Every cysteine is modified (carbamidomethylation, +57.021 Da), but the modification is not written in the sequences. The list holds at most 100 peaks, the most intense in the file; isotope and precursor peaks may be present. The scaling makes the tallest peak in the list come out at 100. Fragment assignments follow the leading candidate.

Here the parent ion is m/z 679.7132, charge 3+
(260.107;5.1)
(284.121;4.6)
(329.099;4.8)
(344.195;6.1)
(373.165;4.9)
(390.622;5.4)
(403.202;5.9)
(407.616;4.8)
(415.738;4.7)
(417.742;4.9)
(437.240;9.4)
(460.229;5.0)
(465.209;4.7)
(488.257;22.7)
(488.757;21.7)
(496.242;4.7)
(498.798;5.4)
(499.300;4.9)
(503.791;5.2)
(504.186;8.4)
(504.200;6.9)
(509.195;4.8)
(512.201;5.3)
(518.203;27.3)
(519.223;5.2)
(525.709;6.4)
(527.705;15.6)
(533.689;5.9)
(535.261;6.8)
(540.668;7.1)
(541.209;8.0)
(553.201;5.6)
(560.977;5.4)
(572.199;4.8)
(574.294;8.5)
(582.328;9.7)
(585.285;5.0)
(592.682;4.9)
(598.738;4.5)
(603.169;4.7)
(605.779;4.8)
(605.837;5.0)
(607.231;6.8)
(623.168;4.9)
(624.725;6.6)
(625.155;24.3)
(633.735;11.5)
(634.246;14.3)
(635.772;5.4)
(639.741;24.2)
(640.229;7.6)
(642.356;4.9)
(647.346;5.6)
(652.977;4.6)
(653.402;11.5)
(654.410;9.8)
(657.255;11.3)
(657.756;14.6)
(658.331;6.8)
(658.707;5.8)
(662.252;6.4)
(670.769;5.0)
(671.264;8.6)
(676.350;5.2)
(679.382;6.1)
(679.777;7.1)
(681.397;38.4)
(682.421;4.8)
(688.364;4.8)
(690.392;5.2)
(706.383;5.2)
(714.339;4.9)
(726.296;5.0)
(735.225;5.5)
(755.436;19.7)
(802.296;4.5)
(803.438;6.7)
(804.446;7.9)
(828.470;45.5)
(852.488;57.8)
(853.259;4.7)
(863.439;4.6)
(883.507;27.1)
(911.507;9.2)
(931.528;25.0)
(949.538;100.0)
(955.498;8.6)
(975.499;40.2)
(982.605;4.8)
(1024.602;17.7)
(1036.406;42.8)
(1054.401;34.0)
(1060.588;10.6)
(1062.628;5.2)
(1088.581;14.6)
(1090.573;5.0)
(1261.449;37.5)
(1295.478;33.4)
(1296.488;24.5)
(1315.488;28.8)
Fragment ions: y5 = 642.356, y6 = 755.436, y7 = 852.488, y8 = 949.538, y9 = 1062.628, b5 = 582.328, b6 = 681.397, b7 = 828.470, b8 = 975.499, b8++ = 488.257, b9 = 1088.581, y7-H2O++ = 417.742, y8-H2O = 931.528, b8-CH4SO = 911.507, a6 = 653.402, a9 = 1060.588, PPLEH internal = 574.294, PLEHTK internal = 706.383, b8++ iso1 = 488.757, a6 iso1 = 654.410
Best candidate: IQRPSVFM(ox)LPPLEHTKK
Confidence in the match: firm, 99%
Modified residues: oxidation on M8
Molecular formula: C93H153N25O24S
Calculated monoisotopic mass: 2036.1241 Da
Precursor error: -3.1 ppm
Bonds covered: 8 of 16
Observed mass: 2036.118 Da
Order not fixed by the main ion series: I1-S5, E13-K17

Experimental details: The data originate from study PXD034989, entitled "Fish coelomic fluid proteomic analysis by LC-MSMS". The digesting enzyme was trypsin. Spectra were acquired on timsTOF Pro.